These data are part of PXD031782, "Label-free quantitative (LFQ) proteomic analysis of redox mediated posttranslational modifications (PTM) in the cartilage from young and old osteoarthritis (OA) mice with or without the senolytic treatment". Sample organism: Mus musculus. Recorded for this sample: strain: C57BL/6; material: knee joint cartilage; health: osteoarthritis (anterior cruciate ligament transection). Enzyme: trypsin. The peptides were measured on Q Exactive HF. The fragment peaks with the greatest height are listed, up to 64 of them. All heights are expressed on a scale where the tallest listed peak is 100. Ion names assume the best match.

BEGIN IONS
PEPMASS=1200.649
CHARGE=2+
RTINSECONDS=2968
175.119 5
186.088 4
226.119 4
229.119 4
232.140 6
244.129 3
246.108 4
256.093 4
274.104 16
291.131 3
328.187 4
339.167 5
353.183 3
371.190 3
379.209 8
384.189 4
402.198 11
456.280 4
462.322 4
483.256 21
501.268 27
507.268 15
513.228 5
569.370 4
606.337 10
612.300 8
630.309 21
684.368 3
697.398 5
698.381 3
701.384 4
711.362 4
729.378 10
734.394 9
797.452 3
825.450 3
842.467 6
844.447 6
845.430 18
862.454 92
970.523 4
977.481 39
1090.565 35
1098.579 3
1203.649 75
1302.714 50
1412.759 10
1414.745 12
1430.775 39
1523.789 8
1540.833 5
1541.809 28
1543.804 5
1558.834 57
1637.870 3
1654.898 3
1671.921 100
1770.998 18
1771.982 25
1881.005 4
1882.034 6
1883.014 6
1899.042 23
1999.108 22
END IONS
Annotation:
175.119: y1
232.140: y2
379.209: y3
507.268: y4
606.337: y5
734.394: y6
862.454: y7
977.481: y8
1090.565: y9
1203.649: y10
1302.714: y11
1430.775: y12
1558.834: y13
1671.921: y14
1770.998: y15
1999.108: y17
274.104: b2
402.198: b3
501.268: b4
630.309: b5
729.378: b6
842.467: b7
970.523: b8
1098.579: b9
845.430: y7-NH3
1412.759: y12-H2O
1540.833: y13-H2O
1541.809: y13-NH3
1654.898: y14-NH3
1882.034: y16-H2O
1883.014: y16-NH3
256.093: b2-H2O
384.189: b3-H2O
483.256: b4-H2O
612.300: b5-H2O
711.362: b6-H2O
246.108: a2
701.384: a6
229.119: int. VE
244.129: int. DK
328.187: int. VEV
456.280: int. KVEV
Likeliest peptide: [Carbamidomethyl]-TDKVEVLQQVLLDQQVQFGR (more likely than not)
Neutral mass: 2399.283 Da